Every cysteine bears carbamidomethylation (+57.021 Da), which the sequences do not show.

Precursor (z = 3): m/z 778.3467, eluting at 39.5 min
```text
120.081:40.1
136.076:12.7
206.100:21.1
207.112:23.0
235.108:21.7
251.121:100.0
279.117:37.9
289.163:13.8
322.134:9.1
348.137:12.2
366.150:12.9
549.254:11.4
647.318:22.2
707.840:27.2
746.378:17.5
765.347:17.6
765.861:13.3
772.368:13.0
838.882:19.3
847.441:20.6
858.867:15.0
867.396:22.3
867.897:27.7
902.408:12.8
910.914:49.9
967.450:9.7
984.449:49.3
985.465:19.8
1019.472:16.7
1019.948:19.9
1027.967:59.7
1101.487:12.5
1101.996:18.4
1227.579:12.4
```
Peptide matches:
* MFSFSGFDSTNQHTVQTENR: 99%
Modified residues: none; Molecular formula: C99H145N29O35S; Calculated monoisotopic mass: 2332.0179 Da; Explained intensity: 80%; Protein's organism: Homo sapiens; Measured neutral mass: 2332.018 Da; Order not shown by the fragments: S9-H13, Q16-E18, N19-R20
Assignments: 289.16 -> y2, 647.32 -> y5, 746.38 -> y6, 847.44 -> y7, 707.84 -> y12 2+, 765.35 -> y13 2+, 838.88 -> y14 2+, 867.40 -> y15 2+, 910.91 -> y16 2+, 984.45 -> y17 2+, 1027.97 -> y18 2+, 1101.49 -> y19 2+, 279.12 -> b2, 366.15 -> b3, 967.45 -> y8-NH3, 902.41 -> y16-NH3 2+, 348.14 -> b3-H2O, 251.12 -> a2, 207.11 -> internal FS-CO, 235.11 -> internal FS, 120.08 -> imm(F), 867.90 -> y15 2+ M+1, 1102.00 -> y19 2+ M+1

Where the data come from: The sample material stems from Homo sapiens. Conditions of this sample: material: cell lysate affinity pull-down. Digestion was done with trypsin. The measurements used Q Exactive Plus as the mass spectrometer and HCD for fragmentation.